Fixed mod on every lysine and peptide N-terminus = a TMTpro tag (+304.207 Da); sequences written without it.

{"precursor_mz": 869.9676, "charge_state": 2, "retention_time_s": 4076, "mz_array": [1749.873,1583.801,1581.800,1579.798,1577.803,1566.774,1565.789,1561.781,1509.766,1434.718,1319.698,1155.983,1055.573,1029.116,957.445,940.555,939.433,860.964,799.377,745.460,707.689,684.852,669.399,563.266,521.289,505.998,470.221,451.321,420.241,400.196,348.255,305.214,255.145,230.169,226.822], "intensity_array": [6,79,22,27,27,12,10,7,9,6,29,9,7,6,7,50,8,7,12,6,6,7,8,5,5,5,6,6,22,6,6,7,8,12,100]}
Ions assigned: y6 = 669.40, y9 = 940.56, y10 = 1055.57, y12 = 1319.70, b1 = 420.24, b2 = 521.29, b4 = 799.38, b6 = 957.45, y2-NH3 = 255.15, b6-H2O = 939.43, prec-H2O(2+) = 860.96, tag ion = 305.21
Top candidate: DTYDASLLQGVPR
Probability: 0.99
Not ruled out: nothing close
Share of listed intensity explained: 31%
Neutral mass: 1737.921 Da

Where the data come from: Protease: trypsin. Mass spectrometer: Orbitrap Fusion Lumos.